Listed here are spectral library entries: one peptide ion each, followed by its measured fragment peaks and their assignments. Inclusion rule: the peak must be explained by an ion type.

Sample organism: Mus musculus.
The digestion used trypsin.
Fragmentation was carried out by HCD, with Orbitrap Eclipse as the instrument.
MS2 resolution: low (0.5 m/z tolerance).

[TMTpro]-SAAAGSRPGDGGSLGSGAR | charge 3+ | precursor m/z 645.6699
(303.3 538) y3; (392.4 603) b1
(447.4 541) y5; (453.6 3092) b7(2+)
(534.4 1269) b3; (588.2 7350) b10(2+)
(605.4 1518) b4; (639.9 2227) precursor-18(3+)
(662.4 765) b5; (688.5 1534) b13(2+)
(745.1 577) b14(2+); (761.6 9615) y9
(762.6 3799) y9 isotope; (845.6 1135) b17(2+)
(876.7 1861) y10; (881.3 2617) b18(2+)
(888.8 10000) b7-17; (933.6 1366) y11
(1030.8 5771) y12; (1031.9 2883) y12 isotope
Certainty: 99%